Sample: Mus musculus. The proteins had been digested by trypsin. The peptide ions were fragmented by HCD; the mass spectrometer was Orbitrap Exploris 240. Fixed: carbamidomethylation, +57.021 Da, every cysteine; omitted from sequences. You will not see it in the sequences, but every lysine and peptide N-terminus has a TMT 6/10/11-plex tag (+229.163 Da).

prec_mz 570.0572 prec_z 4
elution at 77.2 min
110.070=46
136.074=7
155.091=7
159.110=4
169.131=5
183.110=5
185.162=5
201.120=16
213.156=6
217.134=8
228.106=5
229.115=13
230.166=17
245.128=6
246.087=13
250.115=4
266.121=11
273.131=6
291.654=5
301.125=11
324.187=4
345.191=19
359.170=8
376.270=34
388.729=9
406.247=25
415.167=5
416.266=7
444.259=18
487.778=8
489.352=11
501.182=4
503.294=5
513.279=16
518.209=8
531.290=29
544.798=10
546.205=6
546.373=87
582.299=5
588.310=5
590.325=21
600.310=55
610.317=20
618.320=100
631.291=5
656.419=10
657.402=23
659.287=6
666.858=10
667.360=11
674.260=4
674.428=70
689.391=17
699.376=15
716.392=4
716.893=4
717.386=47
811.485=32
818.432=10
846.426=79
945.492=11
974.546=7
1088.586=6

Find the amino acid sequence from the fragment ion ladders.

From precursor m/z 570.0572 and charge 4+, the neutral mass comes to 2276.200 Da.

The y ions, taken from the C-terminus, build up from water plus a proton (19.018):
y1 376.270: +357.252 = K(+229.16)
y2 489.352: +113.082 = L/I
y3 546.373: +57.021 = G
y4 674.428: +128.055 = Q
y5 811.485: +137.057 = H
y6 974.546: +163.061 = Y
y7 1088.586: +114.040 = N
What is left from the last y ion to MH+: 1188.62 = residues not identified by this step

Reading the b ions from the N-terminus, with a proton (1.007) as the start:
b1 345.191: +344.184 = D with the terminal +229.16
b2 444.259: +99.068 = V
b3 531.290: +87.031 = S
b4 618.320: +87.030 = S
b5 717.386: +99.066 = V
b6 846.426: +129.040 = E
b7 945.492: +99.066 = V

Between the cleavages of b 945.492 and y 1088.586, by the precursor mass: 244.14 = a gap that fits F + P, or L/I + M (order open)

Reading, N- to C-terminus: DVSSVEV[gap 244.14]NYHQGLK (unresolved stretches are given as masses). L is written for L/I.

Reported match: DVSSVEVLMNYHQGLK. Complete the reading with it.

244.14 = LM (calculated 244.125)
Its calculated mass is 2276.224 Da, and the precursor gives 2276.200.

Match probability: 99%
Marked peaks:
110.070: H immonium
136.074: Y immonium
185.162: internal-VL-28
201.120: internal-VE-28
213.156: internal-VL
217.134: internal-LM-28
229.115: internal-VE
230.166: whole tag
245.128: internal-LM
246.087: internal-MN
266.121: internal-HQ
273.131: internal-YH-28
301.125: internal-YH
345.191: b(1)
359.170: internal-LMN
376.270: y(1)
406.247: y(5)^2
415.167: internal-NYH
416.266: a(2)
444.259: b(2)
487.778: y(6)^2
489.352: y(2)
503.294: a(3)
513.279: b(3)-18
531.290: b(3)
544.798: y(7)^2
546.205: internal-MNYH
546.373: y(3)
590.325: a(4)
600.310: b(4)-18
610.317: y(8)^2
618.320: b(4)
656.419: y(4)-18
657.402: y(4)-17
666.858: y(9)^2
667.360: y(9)^2+i
674.428: y(4)
689.391: a(5)
699.376: b(5)-18
716.392: y(10)^2
716.893: y(10)^2+i
717.386: b(5)
811.485: y(5)
818.432: a(6)
846.426: b(6)
945.492: b(7)
974.546: y(6)
1088.586: y(7)